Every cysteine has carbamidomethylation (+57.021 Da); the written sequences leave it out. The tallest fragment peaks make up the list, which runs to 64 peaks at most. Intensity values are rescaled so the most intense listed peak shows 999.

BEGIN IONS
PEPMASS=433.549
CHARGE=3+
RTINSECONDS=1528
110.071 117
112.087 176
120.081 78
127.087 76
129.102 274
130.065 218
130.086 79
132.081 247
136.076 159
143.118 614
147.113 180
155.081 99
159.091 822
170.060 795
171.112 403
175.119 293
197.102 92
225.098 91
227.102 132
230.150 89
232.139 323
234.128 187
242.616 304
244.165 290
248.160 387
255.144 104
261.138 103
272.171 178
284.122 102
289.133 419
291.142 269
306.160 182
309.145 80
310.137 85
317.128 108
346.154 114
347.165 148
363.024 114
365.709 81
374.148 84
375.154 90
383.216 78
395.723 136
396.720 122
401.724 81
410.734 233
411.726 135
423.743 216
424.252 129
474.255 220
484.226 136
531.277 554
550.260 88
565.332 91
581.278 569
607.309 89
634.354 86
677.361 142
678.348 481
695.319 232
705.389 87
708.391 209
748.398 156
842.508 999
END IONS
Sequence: HSPLDAAAYEPK - 0.90
Molecular formula: C58H87N15O19 | Measured neutral mass: 1297.625 Da | Stretches of unproven order: H1-S2, P3-D5, A8-E10
Ions assigned:
m/z 110.071: immonium H
m/z 129.102: y1-18
m/z 130.086: y1-17
m/z 136.076: immonium Y
m/z 147.113: y1
m/z 197.102: a2
m/z 225.098: b2
m/z 244.165: y2
m/z 550.260: b5
m/z 607.309: y5
m/z 678.348: y6

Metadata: Peptides were generated by digestion with trypsin. Recorded with HCD fragmentation (instrument: Q Exactive).